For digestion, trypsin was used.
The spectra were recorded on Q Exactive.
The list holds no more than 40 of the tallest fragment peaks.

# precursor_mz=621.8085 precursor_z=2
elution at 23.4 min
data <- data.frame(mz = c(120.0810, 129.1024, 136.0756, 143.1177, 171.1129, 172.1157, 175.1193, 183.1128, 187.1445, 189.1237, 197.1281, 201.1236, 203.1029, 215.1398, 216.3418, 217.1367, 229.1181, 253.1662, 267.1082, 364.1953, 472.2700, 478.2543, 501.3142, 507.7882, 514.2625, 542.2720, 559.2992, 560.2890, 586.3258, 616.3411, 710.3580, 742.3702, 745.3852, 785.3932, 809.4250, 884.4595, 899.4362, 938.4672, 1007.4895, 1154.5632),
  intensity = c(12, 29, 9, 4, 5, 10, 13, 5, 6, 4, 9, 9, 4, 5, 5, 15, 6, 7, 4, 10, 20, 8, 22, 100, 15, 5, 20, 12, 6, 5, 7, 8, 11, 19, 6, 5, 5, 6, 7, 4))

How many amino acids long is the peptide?
A total of 10 residues.

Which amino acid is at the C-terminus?
Arginine, i.e. R.

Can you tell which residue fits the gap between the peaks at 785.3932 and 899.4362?
The gap is 114.0430, which matches asparagine (N), residue mass 114.0429.

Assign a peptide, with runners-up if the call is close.
LTENPEPTWR (confidence 99%)

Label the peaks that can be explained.
y4 559.2992 | y6 785.3932 | y1 175.1193 | b2-H2O 197.1281 | a2 187.1445 | y4-NH3 542.2720 | y7 899.4362 | b2 215.1398

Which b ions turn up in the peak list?
b2.